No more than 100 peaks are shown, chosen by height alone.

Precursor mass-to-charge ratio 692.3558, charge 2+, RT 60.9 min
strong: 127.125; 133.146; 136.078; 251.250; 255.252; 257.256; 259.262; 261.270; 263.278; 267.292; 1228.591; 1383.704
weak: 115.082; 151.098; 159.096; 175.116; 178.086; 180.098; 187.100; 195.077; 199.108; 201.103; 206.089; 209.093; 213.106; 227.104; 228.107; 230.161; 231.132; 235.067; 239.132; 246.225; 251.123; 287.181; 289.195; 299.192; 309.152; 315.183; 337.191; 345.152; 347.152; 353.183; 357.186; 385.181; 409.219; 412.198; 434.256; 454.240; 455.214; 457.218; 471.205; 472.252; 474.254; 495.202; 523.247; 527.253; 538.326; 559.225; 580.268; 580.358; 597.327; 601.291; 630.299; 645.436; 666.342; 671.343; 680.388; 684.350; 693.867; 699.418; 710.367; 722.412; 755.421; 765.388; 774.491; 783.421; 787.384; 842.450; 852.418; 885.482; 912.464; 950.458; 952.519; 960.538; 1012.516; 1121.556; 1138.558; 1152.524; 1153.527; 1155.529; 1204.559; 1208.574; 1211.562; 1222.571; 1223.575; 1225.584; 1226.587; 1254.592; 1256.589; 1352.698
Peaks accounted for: [(175.12, "y1"), (472.25, "y4"), (601.29, "y5"), (787.38, "y7"), (950.46, "y8"), (434.26, "b1"), (597.33, "b2"), (684.35, "b3"), (783.42, "b4"), (912.46, "b5"), (1138.56, "b7"), (357.19, "y3-H2O"), (454.24, "y4-H2O"), (666.34, "b3-H2O"), (755.42, "a4"), (1383.70, "parent"), (136.08, "Imm-Y"), (127.13, "reporter ion"), (133.15, "reporter ion")]
Top candidate: [TMTpro]-EYSVEPEAR (0.90)
PTMs: a TMTpro tag on the N-terminus
Elemental formula: C54[13C]7H95N13[15N]2O21
Calculated monoisotopic mass: 1382.7002 Da
Error: -2.3 ppm
Explained intensity: 31%
Backbone bonds with an ion: 7 of 8
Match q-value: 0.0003
Observed mass: 1382.697 Da

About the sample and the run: Source organism: Cricetulus griseus. Sample conditions: run type: fraction series; strain: CHO-K1 GS; material: cells; extract: tryptic peptides, high pH reversed-phase fraction; fraction: fraction 1. The digesting enzyme was trypsin. Note that the instrument was timsTOF Pro.